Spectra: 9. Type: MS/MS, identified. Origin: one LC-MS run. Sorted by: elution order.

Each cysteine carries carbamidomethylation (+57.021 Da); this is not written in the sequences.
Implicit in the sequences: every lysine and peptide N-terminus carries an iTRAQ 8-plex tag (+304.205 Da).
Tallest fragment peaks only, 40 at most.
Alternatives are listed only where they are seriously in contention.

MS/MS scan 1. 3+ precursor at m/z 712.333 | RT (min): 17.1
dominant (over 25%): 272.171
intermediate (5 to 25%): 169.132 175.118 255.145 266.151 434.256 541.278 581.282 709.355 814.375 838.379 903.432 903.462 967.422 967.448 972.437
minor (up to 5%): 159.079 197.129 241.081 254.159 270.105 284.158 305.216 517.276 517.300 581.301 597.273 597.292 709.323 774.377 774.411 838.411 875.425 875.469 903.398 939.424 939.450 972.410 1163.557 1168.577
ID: EM[+15.9949]QEEPVSAGSEPGDPR
How sure: almost certain
Modified residues: oxidation on M2
Fragment ions:
272.171 → y2
967.422 → b5
434.256 → b1
903.432 → b5-64
169.132 → internal-PV-28
175.118 → y1
838.379 → b4
541.278 → y5
266.151 → internal-PVS-18
709.355 → b3
814.375 → y8
255.145 → y2-17
972.437 → y10
581.282 → b2
197.129 → internal-PV
1168.577 → y12
284.158 → internal-PVS
1163.557 → b7
254.159 → y2-18

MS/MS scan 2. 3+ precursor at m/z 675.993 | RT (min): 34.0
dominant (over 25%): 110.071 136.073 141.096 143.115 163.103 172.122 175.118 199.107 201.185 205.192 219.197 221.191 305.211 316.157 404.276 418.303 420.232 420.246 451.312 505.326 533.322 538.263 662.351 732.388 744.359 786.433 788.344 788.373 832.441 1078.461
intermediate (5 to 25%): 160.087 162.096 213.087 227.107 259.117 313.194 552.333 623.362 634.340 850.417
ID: DLESTVSSDSYFSER
How sure: highly likely
Modified residues: only the fixed ones
Fragment ions:
136.073 → imm Y
175.118 → y1
420.246 → b1
533.322 → b2
788.344 → y6
832.441 → b5-18
538.263 → y4
505.326 → a2
305.211 → tag ion

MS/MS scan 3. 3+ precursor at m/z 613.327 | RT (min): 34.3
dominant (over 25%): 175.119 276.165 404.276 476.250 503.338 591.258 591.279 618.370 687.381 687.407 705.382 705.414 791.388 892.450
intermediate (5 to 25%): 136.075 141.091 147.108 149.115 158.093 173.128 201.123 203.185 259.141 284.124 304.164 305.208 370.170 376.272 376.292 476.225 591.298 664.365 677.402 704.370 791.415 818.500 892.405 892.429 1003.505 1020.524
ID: VVDSLQTSLDAETR
How sure: almost certain
Modified residues: only the fixed ones
Fragment ions:
404.276 → b1
618.370 → b3
476.250 → y4
705.414 → b4
276.165 → y2
591.279 → y5
687.407 → b4-18
791.388 → y7
175.119 → y1
892.429 → y8
704.370 → y6
173.128 → internal-SL-28
158.093 → y1-17
201.123 → internal-SL
376.292 → a1
259.141 → y2-17
818.500 → b5

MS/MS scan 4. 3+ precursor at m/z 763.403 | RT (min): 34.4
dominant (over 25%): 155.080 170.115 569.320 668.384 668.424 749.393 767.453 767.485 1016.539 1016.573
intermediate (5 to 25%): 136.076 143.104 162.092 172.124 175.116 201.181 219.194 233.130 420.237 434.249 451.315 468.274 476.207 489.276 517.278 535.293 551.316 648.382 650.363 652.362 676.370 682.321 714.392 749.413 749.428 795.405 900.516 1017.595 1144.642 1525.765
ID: YTVVM[+15.9949]ETQPGLPYSQVR
How sure: almost certain
Modified residues: oxidation on M5
Fragment ions:
1016.539 → y9
749.393 → y6
767.453 → b4
569.320 → b2
668.384 → b3
136.076 → imm Y
468.274 → b1
650.363 → b3-18
175.116 → y1
551.316 → b2-18
489.276 → y4
476.207 → internal-PYSQ

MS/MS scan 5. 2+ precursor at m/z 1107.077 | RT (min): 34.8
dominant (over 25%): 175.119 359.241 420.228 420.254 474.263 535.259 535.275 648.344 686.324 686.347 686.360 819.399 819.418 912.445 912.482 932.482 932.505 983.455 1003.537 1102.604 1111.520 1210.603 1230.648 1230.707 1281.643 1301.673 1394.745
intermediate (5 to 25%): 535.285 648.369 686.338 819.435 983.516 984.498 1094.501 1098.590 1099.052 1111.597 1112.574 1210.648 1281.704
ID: DDIGNIAVQAPEPDDLAR
How sure: almost certain
Modified residues: only the fixed ones
Fragment ions:
535.259 → b2
359.241 → y3
1003.537 → b7
1102.604 → b8
648.344 → b3
912.445 → y8
474.263 → y4
1281.643 → y12
1210.603 → y11
1230.648 → b9
175.119 → y1
932.505 → b6
819.418 → b5
1394.745 → y13
1111.520 → y10
686.347 → y6
1094.501 → y10-17

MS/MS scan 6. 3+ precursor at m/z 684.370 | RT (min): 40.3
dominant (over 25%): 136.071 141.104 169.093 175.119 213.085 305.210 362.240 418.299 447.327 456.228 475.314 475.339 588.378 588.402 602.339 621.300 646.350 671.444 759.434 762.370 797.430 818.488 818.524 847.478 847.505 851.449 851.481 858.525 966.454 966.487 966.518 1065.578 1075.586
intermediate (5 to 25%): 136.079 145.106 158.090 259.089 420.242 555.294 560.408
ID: LGISGDIDLTSASHTM[+15.9949]I
How sure: highly likely
Modified residues: oxidation on M16
Fragment ions:
475.314 → b2
588.402 → b3
418.299 → b1
305.210 → tag ion
1075.586 → b8
447.327 → a2
847.478 → b6
560.408 → a3

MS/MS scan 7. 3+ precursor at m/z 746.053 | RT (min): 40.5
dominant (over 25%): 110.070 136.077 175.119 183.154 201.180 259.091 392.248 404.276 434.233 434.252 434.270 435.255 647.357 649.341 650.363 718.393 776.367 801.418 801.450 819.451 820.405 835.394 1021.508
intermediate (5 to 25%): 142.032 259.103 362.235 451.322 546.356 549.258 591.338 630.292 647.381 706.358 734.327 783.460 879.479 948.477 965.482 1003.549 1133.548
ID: SAQDLSDVSMDEVGIPLR
How sure: highly likely
Modified residues: only the fixed ones
Fragment ions:
175.119 → y1
801.450 → b5-18
819.451 → b5
392.248 → b1
1021.508 → b7
783.460 → y7
706.358 → b4
591.338 → b3

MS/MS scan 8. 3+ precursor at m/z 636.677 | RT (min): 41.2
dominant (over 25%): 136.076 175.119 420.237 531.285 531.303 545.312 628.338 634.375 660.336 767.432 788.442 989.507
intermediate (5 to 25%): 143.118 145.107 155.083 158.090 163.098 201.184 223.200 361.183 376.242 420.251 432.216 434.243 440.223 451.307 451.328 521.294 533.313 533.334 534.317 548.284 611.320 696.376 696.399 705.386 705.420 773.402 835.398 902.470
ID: ESLATLSELDLGAER
How sure: almost certain
Modified residues: only the fixed ones
Fragment ions:
175.119 → y1
545.312 → y5
634.375 → b3
788.442 → b5-18
660.336 → y6
989.507 → y9
705.420 → b4
521.294 → b2
902.470 → y8
158.090 → y1-17
432.216 → y4
773.402 → y7

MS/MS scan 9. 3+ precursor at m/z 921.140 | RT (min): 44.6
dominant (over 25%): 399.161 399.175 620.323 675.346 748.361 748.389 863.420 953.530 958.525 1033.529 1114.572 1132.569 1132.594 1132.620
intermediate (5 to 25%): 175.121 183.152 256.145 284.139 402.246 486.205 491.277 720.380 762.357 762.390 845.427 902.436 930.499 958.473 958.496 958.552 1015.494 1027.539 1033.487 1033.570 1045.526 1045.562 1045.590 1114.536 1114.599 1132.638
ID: GEEQPISSPWDVVLGTSGSEVQR
How sure: almost certain
Modified residues: only the fixed ones
Fragment ions:
748.389 → b4
1132.594 → y11
1033.529 → y10
958.525 → b6
863.420 → y8
675.346 → y6
620.323 → b3
1132.569 → b8
1114.572 → b8-18
902.436 → y17^2+
175.121 → y1
491.277 → b2
845.427 → b5
1027.539 → b7-18
284.139 → internal-PW
402.246 → y3
720.380 → a4
1045.562 → b7
256.145 → internal-PW-28

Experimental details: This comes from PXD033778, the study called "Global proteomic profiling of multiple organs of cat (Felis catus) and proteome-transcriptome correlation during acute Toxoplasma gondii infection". The sample is from Felis catus. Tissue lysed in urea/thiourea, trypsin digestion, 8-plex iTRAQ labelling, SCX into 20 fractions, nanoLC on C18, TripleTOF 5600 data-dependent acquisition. The sample: time: 7 days post-infection. Peptides were generated by digestion with trypsin. The data come from TripleTOF 5600.